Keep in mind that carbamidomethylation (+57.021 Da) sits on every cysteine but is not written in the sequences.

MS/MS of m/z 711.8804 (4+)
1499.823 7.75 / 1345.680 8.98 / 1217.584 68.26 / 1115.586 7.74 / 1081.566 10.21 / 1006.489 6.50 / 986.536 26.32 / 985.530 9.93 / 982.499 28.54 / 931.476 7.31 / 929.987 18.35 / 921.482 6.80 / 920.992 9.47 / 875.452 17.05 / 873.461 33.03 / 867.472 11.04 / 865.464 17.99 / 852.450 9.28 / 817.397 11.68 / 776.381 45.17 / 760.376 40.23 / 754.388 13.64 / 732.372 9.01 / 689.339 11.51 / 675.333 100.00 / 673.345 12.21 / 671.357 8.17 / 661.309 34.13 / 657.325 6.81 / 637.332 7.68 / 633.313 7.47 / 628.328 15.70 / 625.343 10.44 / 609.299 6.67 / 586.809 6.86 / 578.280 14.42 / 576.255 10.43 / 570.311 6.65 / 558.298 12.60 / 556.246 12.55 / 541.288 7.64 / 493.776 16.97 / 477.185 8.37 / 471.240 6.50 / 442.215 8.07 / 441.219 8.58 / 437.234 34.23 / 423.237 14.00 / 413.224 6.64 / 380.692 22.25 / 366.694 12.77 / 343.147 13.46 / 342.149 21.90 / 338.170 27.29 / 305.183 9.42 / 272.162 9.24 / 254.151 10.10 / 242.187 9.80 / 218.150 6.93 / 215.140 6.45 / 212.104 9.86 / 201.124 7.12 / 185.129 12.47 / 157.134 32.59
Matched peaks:
157.134 → a2
185.129 → b2
201.124 → y2-17
212.104 → internal-PN
215.140 → internal-TL
218.150 → y2
242.187 → internal-LK
254.151 → b3-18
272.162 → b3
305.183 → y3
338.170 → y7^2
343.147 → internal-PNM
380.692 → b7^2
437.234 → b8^2
442.215 → internal-PNMV
471.240 → internal-KPNM
477.185 → internal-SDHH
493.776 → b9^2
558.298 → b10^2
578.280 → y6
586.809 → b11^2
609.299 → y12^2
628.328 → b12-18^2
633.313 → a6
637.332 → b12^2
657.325 → y7-18
661.309 → b6
673.345 → y13^2
675.333 → y7
760.376 → b7
776.381 → y8
865.464 → y17^2
873.461 → b8
875.452 → y9
929.987 → y18^2
985.530 → b18^2
986.536 → b9
1006.489 → y10
1115.586 → b10
1217.584 → y12
1345.680 → y13
1499.823 → b14
Rank 1: ALSDHHVLLEGTLLKPNMVTPGSESAK - 0.99
Theoretical neutral mass: 2843.4851 Da; Matched intensity: 76%; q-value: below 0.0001; Source protein: Fructose-bisphosphate aldolase 6, cytosolic (FBA6, Q9SJQ9); Protein positions: 211-237; Precursor neutral mass: 2843.492 Da; Stretches of unproven order: A1-L2, D4-H6, P16-N17, G22-E24, A26-K27

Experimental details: This one is from Arabidopsis thaliana. Label-free proteomics of Arabidopsis seedlings overexpressing AtYchF1 or AtRPS7 in their respective knockdown mutant backgrounds. Lines expressing interaction-deficient mutant forms are included to assess the functional significance of the YchF1–RPS7 interaction, with Columbia wild type as a control. Enzyme: trypsin. Acquired on Orbitrap Fusion Lumos with HCD.